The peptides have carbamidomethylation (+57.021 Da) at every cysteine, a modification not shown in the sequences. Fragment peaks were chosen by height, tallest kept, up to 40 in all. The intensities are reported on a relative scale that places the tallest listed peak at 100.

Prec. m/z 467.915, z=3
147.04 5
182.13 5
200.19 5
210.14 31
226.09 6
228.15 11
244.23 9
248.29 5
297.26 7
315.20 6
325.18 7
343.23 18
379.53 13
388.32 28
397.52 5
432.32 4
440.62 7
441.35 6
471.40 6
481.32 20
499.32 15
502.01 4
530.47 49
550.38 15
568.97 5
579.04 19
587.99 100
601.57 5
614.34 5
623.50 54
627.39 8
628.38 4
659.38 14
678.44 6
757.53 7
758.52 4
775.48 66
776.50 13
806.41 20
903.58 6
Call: (fo)-KADGVKPQTNSTK
P(correct): 90%
Theoretical neutral mass: 1400.7260 Da; Share of listed intensity explained: 83%; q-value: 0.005; Residues the ladder does not order: T9-S11
Assigned peaks: 147.04: y1, 248.29: y2, 550.38: y5, 678.44: y6, 775.48: y7, 388.32: y7++, 903.58: y8, 502.01: y9++, 530.47: y10++, 587.99: y11++, 623.50: y12++, 228.15: b2, 343.23: b3, 499.32: b5, 627.39: b6, 432.32: y4-NH3, 757.53: y7-H2O, 579.04: y11-H2O++, 614.34: y12-H2O++, 325.18: b3-H2O, 481.32: b5-H2O, 568.97: b11-H2O++, 200.19: a2, 315.20: a3, 210.14: b2-H2O or b6+++, 758.52: y7-H2O 13C, 776.50: y7 13C

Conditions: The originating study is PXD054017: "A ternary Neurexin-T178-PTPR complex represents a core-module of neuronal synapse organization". The study covers Mus musculus and Rattus norvegicus. The sample: material: brain membrane fraction; treatment: affinity purification with anti-NRX1-3; method: Orbitrap Elite, CID top10. The sample was digested using trypsin. Fragment m/z values are accurate only to about 0.5.